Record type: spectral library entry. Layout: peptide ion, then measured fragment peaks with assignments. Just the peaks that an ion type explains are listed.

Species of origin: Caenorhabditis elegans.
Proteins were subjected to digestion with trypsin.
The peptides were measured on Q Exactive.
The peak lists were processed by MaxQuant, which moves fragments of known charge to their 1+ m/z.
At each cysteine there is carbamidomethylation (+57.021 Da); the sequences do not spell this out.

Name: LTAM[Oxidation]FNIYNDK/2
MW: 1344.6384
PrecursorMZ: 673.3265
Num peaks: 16
147.1122 24 y1+
187.1435 51 a2+
197.1278 51 b2-H2O+
215.1390 25 b2+
219.0804 23 AM[Oxidation] internal
262.1420 9 y2+
268.1653 18 b3-H2O+
376.1808 19 y3+
498.7441 21 y8-CH4SO++
530.7391 8 y8++
539.2452 64 y4+
652.3236 21 y5+
766.3664 21 y6+
913.4428 100 y7+
1067.5126 19 y9-CH4SO+
1131.5094 13 y9+
Confidence: 99%